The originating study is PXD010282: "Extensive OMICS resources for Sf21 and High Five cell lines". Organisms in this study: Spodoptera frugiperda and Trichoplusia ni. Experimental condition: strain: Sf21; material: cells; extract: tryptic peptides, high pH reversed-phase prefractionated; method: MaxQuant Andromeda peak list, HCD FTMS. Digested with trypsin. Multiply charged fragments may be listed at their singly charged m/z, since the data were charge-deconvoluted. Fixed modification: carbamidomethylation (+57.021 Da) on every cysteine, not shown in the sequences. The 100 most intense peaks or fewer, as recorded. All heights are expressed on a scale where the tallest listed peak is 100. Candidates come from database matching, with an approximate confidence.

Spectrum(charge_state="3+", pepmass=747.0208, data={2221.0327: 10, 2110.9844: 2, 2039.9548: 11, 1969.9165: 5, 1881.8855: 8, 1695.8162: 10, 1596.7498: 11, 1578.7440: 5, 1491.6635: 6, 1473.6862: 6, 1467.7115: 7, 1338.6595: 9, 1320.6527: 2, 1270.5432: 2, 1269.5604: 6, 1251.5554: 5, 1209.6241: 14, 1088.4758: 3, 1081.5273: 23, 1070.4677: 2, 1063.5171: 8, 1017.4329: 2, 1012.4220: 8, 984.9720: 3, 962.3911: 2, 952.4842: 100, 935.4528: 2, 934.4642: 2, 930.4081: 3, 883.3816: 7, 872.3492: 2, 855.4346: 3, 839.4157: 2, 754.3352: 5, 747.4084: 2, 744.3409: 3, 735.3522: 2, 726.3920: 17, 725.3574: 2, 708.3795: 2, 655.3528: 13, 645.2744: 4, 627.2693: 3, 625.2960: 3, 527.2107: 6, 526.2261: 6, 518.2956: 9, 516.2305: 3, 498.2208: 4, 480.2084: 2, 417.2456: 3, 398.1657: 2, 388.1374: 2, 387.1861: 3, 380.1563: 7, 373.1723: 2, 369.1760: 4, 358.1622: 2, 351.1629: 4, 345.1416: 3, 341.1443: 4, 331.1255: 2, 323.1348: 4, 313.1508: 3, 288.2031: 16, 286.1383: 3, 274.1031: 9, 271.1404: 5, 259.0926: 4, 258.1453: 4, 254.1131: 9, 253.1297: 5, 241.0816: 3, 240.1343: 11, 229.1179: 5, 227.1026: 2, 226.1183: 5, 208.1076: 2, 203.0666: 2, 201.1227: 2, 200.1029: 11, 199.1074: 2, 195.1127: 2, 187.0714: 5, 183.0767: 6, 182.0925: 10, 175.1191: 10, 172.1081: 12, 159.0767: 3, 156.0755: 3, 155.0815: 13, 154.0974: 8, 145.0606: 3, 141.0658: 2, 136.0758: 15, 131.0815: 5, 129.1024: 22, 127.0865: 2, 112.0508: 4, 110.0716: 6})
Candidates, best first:
1. QAASGEVEEEKEPEAHTEIR | 0.99
Mods: none; Calculated monoisotopic mass: 2238.0400 Da; Bond coverage: 18 of 19; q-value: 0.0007; Order not fixed by the main ion series: G5-E6
Matched peaks: y1 (175.1191), y2 (288.2031), y3 (417.2456), y4 (518.2956), y5 (655.3528), y6 (726.3920), y7 (855.4346), y8 (952.4842), y9 (1081.5273), y10 (1209.6241), y11 (1338.6595), y12 (1467.7115), y13 (1596.7498), y14 (1695.8162), y16 (1881.8855), y18 (2039.9548), y19 (2110.9844), b2 (200.1029), b3 (271.1404), y6-18 (708.3795), y8-17 (935.4528), y9-18 (1063.5171), y11-18 (1320.6527), y12-18(2+) (725.3574), y13-18 (1578.7440), y14-18(2+) (839.4157), b2-18 (182.0925), b2-17 (183.0767), b3-18 (253.1297), b3-17 (254.1131), b4-17 (341.1443), b5-17 (398.1657), b6-18 (526.2261), b6-17 (527.2107), b7-18 (625.2960), b8-18 (754.3352), b9-18 (883.3816), b10-18 (1012.4220), b12-18 (1269.5604), b12-17 (1270.5432), a2 (172.1081), AS-28 internal (131.0815), AS-18 internal (141.0658), SG internal (145.0606), AS internal (159.0767), GE internal (187.0714), EP-28 internal (199.1074), EV-28 internal (201.1227), EP internal (227.1026), EV internal (229.1179), EK-18 internal (240.1343), EE-18 internal (241.0816), EK internal (258.1453), EE internal (259.0926), SGE internal (274.1031), GEV internal (286.1383), ASGE internal (345.1416), EVE internal (358.1622), EEK-18 internal (369.1760), SGEV internal (373.1723), EEK internal (387.1861), EEE internal (388.1374), EEEK internal (516.2305), Imm-H (110.0716)